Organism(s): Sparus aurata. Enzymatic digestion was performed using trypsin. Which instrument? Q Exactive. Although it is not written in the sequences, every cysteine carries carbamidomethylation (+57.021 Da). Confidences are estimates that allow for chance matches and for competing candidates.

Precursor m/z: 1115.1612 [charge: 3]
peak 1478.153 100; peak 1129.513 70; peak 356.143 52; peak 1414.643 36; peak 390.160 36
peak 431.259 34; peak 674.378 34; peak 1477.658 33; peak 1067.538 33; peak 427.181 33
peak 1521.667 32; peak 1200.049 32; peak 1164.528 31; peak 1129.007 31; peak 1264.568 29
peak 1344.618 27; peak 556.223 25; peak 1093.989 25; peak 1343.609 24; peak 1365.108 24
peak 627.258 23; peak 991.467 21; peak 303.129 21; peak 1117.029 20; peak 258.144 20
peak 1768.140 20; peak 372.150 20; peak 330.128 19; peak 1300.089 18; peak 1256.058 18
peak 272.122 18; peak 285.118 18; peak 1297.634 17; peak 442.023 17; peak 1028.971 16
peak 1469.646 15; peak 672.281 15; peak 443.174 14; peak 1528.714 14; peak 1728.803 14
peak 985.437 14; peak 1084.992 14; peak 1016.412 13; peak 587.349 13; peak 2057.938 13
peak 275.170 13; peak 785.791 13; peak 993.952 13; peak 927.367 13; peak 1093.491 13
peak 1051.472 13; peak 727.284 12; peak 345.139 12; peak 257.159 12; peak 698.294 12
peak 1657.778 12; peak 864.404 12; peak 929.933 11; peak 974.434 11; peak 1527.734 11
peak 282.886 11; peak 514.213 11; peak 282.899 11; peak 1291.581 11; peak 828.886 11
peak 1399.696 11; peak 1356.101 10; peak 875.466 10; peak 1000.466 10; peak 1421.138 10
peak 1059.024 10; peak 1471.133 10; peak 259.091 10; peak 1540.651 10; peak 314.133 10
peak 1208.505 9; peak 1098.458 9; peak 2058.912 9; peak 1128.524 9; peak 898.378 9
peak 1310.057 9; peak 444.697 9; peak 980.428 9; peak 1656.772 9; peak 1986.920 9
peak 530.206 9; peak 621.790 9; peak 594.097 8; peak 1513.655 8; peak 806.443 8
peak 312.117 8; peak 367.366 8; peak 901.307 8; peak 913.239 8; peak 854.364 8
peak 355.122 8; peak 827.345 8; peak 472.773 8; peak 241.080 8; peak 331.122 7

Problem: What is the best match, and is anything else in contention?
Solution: SSQSPEEAEAAAEAEEAELATNHSDDSGVGVQK (99%)

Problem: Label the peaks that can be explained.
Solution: 275.170 = y2, 431.259 = y4, 587.349 = y6, 674.378 = y7, 991.467 = y10, 1128.524 = y11, 621.790 = y12^2+, 1343.609 = y13, 1414.643 = y14, 1527.734 = y15, 1656.772 = y16, 828.886 = y16^2+, 864.404 = y17^2+, 1028.971 = y20^2+, 1093.491 = y21^2+, 1129.007 = y22^2+, 1164.528 = y23^2+, 1200.049 = y24^2+, 1264.568 = y25^2+, 1300.089 = y26^2+, 1477.658 = y29^2+, 303.129 = b3, 390.160 = b4, 1016.412 = b10, 257.159 = y2-H2O, 258.144 = y2-NH3, 974.434 = y10-NH3, 1256.058 = y25-NH3^2+, 1291.581 = y26-NH3^2+, 1356.101 = y27-NH3^2+, 285.118 = b3-H2O, 372.150 = b4-H2O, 727.284 = b7-H2O, 927.367 = b9-H2O, 272.122 = internal AEA, 312.117 = internal EEA-H2O, 314.133 = internal SPE, 330.128 = internal EEA, 356.143 = internal PEE, 427.181 = internal PEEA, 443.174 = internal SPEE, 556.223 = internal PEEAE, 627.258 = internal PEEAEA, 1093.989 = y21^2+ M+1, 1129.513 = y22^2+ M+1, 1344.618 = y13 M+1, 1478.153 = y29^2+ M+1, 1657.778 = y16 M+1

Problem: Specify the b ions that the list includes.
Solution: b3, b4 and b10.